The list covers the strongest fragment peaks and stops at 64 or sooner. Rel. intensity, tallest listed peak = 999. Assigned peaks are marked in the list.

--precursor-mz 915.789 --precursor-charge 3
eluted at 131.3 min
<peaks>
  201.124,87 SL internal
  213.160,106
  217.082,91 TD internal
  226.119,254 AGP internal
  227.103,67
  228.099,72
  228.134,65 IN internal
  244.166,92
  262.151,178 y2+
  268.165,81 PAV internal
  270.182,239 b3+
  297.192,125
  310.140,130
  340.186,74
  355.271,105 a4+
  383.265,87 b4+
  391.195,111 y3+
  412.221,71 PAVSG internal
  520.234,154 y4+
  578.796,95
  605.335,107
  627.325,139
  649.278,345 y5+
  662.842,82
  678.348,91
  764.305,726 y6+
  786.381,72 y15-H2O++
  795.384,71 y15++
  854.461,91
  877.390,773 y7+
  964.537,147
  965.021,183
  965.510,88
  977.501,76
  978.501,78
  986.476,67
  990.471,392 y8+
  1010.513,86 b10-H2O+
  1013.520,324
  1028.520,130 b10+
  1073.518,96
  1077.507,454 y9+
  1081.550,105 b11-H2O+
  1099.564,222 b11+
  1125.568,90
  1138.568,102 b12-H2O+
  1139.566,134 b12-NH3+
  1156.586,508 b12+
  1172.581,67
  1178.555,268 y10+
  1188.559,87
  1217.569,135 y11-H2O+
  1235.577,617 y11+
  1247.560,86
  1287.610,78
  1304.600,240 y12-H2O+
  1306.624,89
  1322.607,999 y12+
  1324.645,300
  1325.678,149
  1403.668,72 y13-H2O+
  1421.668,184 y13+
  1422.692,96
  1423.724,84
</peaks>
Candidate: VGLINSTDDLAGPAVSGTSLLDEEESR
Confidence in the match: 99%
Modified residues: none; Elemental formula: C114H189N31O47; Monoisotopic mass: 2744.3352 Da; Intensity explained: 70%; Bond coverage: 17 of 26; Neutral mass: 2744.345 Da; Residues the ladder does not order: V1-L3, N5-L10, P13-A14, S26-R27

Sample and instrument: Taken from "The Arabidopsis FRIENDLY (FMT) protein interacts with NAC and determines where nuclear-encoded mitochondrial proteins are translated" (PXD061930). The material is from Arabidopsis thaliana. Sample details: material: seedlings; time: 8 days growth, 6 h biotin labelling; medium: liquid medium; extract: streptavidin-purified biotinylated proteins, on-bead trypsin digest. Digestion of the proteins employed trypsin. Acquisition instrument: Q Exactive Plus.